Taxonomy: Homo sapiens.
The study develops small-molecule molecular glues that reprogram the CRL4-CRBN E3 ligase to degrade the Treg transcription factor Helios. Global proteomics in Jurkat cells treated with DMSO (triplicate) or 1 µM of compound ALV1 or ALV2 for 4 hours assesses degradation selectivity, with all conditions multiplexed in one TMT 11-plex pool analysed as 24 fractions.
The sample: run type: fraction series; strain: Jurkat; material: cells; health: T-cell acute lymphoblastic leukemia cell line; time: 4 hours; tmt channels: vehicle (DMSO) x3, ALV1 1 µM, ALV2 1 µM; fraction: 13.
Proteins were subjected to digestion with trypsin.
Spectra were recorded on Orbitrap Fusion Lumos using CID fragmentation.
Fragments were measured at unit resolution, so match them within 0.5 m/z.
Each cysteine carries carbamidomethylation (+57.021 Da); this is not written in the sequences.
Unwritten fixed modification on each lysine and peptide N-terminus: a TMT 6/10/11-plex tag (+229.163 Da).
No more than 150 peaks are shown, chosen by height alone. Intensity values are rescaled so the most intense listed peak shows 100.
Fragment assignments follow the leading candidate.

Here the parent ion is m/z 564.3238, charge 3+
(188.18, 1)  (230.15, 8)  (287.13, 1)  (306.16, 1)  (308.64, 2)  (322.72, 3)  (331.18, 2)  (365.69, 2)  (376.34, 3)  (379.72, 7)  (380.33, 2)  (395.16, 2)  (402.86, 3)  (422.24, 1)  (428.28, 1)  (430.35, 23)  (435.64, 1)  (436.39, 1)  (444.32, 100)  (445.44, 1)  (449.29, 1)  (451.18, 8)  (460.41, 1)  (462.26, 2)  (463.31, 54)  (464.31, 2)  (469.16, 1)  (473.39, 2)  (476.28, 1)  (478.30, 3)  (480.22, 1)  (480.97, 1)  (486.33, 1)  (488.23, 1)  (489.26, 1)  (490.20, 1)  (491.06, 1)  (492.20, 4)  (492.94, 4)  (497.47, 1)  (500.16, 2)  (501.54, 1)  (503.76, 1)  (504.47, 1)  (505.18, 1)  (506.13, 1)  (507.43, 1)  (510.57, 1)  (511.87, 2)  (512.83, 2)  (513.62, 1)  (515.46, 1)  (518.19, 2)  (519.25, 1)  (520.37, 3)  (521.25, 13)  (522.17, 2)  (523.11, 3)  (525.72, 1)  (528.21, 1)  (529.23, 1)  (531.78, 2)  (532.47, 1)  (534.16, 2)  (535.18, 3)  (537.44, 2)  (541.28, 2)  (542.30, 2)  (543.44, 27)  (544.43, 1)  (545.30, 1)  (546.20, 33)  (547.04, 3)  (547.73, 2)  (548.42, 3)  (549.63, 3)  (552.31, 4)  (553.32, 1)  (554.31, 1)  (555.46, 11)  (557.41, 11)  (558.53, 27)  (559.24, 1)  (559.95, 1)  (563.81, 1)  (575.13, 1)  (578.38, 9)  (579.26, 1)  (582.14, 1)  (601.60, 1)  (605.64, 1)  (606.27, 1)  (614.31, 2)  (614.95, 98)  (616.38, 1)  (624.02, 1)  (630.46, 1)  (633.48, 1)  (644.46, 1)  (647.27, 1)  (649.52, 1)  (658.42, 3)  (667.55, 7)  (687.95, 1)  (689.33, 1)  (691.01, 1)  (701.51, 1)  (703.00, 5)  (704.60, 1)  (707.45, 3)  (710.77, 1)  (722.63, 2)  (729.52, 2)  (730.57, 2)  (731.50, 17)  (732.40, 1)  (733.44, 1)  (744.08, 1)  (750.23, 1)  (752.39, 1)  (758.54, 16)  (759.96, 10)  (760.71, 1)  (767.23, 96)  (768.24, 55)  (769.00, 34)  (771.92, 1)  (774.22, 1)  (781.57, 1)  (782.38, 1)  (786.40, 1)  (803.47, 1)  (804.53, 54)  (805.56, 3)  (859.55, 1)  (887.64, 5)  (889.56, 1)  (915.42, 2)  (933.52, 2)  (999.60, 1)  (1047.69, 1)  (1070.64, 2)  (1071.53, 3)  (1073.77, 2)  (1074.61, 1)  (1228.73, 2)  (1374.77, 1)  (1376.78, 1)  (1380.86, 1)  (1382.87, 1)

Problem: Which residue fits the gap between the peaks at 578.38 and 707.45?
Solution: A residue mass of 129.04, that of glutamate (E), matches the observed gap of 129.07.

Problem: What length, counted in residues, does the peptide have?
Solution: 9 residues long.

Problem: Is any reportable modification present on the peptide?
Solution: No.

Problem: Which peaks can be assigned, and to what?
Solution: 376.34: y1+ +K, 463.31: y2+ +S, 578.38: y3+ +D, 707.45: y4+ +E, 804.53: y5+ +P, 402.86: y5++, 703.00: y8++ +KNE, 322.72: b2++ +GK, 758.54: b3+ +N, 379.72: b3++, 887.64: b4+ +E, 444.32: b4++, 492.94: b5++ +P, 557.41: b6++ +E, 614.95: b7++ +D, 658.42: b8++ +S, 548.42: b6-H2O++, 558.53: p-H2O+++, 464.31: y2+ 13C, 579.26: y3+ 13C, 805.56: y5+ 13C

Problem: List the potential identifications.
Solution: GKNEPEDSK 99%

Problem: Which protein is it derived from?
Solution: Origin recognition complex subunit 3 (ORC3, Q9UBD5), residues 33 to 41.

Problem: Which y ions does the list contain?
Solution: y1, y2, y3, y4, y5 and y8.